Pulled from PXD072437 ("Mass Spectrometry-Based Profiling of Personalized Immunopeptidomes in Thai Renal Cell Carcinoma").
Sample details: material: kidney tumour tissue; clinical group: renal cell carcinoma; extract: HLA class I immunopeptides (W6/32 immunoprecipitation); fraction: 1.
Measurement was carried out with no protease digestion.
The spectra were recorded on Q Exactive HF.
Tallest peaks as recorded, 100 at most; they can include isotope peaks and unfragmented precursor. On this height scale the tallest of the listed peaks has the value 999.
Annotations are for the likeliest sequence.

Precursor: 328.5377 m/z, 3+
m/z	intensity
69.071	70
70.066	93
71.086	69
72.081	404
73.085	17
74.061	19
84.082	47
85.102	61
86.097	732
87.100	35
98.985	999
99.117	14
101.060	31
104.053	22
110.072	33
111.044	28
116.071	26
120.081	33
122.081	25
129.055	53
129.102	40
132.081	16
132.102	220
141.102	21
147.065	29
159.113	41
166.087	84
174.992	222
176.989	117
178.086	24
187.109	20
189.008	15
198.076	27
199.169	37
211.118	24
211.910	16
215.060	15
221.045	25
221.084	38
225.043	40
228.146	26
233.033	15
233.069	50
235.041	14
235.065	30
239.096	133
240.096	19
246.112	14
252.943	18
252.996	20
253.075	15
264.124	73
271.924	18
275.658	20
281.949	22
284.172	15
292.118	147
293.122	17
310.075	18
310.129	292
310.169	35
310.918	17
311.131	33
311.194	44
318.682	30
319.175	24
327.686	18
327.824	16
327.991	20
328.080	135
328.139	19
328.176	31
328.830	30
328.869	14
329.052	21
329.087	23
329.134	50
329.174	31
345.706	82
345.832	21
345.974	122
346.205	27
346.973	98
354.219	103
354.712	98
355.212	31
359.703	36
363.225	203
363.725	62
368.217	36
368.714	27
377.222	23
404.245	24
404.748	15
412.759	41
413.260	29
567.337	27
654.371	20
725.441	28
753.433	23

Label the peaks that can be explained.
70.066 is imm. P; 72.081 is imm. V; 73.085 is imm. V isotope; 84.082 is imm. K-NH3; 86.097 is imm. L/I; 87.100 is imm. L/I isotope; 132.102 is y1; 211.118 is b2-NH3; 228.146 is b2; 275.658 is b5-NH3 2+; 284.172 is b5 2+; 318.682 is b6-H2O 2+; 319.175 is b6-NH3 2+; 368.217 is b7-H2O 2+; 368.714 is b7-NH3 2+; 377.222 is b7 2+; 567.337 is b5; 654.371 is b6; 725.441 is a7; 753.433 is b7

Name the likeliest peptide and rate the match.
  ARKPNSVVI: 95%

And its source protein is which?
Developmentally-regulated GTP-binding protein 2 (DRG2, P55039), residues 260 to 268.